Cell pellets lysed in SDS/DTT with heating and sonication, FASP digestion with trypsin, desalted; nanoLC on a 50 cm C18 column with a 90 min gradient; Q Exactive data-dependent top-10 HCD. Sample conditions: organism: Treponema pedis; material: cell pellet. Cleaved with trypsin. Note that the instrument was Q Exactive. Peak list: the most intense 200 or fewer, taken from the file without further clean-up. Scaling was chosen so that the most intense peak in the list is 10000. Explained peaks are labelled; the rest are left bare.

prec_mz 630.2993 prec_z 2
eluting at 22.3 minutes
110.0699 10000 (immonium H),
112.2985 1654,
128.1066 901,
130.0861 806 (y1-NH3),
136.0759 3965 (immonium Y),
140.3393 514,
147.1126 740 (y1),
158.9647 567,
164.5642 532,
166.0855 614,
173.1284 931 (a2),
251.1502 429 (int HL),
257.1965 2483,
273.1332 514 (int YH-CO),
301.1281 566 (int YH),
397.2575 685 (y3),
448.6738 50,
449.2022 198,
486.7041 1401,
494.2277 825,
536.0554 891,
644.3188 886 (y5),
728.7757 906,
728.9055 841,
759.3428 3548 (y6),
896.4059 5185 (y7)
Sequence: VTYHDSC[+57.0215]HLK
Match confidence: 0.95
Formula: C54H82N16O17S
Calculated mass: 1258.5765 Da
Matched intensity: 70%
Source protein: (Fe-S)-binding protein (TPE_1245, S5ZU81)
Observed mass: 1258.584 Da
Stretches of unproven order: V1-Y3, S6-C7, H8-L9